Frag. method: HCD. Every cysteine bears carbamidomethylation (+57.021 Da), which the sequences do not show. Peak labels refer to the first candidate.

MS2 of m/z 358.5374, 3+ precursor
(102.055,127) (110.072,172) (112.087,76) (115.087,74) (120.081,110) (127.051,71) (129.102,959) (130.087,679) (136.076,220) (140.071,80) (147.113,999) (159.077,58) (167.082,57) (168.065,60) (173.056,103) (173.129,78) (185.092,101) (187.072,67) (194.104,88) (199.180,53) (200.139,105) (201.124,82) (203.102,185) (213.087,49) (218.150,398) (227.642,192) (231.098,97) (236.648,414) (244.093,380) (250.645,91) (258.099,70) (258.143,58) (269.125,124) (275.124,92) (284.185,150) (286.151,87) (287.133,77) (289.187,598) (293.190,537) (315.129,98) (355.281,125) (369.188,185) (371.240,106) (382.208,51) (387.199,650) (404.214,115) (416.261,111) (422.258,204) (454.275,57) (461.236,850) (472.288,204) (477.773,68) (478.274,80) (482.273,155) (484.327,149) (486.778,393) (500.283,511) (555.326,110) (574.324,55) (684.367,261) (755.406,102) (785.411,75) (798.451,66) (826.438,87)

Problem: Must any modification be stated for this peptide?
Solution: None to report.

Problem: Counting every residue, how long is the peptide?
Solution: Number of residues: 10.

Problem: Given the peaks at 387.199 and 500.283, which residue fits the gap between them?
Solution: The residue mass of leucine or isoleucine (L/I) is 113.084, which matches the gap of 113.084.

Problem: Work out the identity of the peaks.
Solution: 147.113 = y(1) | 129.102 = y(1)-H2O | 461.236 = y(5) | 130.087 = y(1)-NH3 | 387.199 = b(3) | 289.187 = y(3) | 500.283 = b(4) | 218.150 = y(2) | 486.778 = y(9)++ | 244.093 = int GDA | 472.288 = a(4) | 422.258 = y(8)++ | 203.102 = a(2) | 369.188 = b(3)-H2O | 482.273 = b(4)-H2O | 102.055 = immonium E | 404.214 = y(4) | 200.139 = y(2)-H2O | 173.056 = int GD | 315.129 = int GDAA | 231.098 = b(2) | 250.645 = b(4)++ | 194.104 = b(3)++ | 286.151 = int ER | 201.124 = y(2)-NH3 | 478.274 = y(9)-H2O++ isotope | 112.087 = immonium R-NH3 | 785.411 = b(7) | 477.773 = y(9)-H2O++ | 187.072 = int DA | 159.077 = int DA-CO | 574.324 = y(6) | 213.087 = b(2)-H2O

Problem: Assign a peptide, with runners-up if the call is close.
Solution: TERLIGDAAK
Probability correct: 0.99

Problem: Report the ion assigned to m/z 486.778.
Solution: The signal at m/z 486.778 is annotated y(9)++: the last 9 residues (ERLIGDAAK), charge 2+.

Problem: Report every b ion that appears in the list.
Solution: b2, b3, b4 and b7.

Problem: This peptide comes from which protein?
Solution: Heat shock-related 70 kDa protein 2 (HSPA2, P54652), residues 48 to 57 (other genes whose proteins hold it: 4).

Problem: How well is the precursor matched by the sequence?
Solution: Theoretical m/z 358.5365; mass error +2.5 ppm.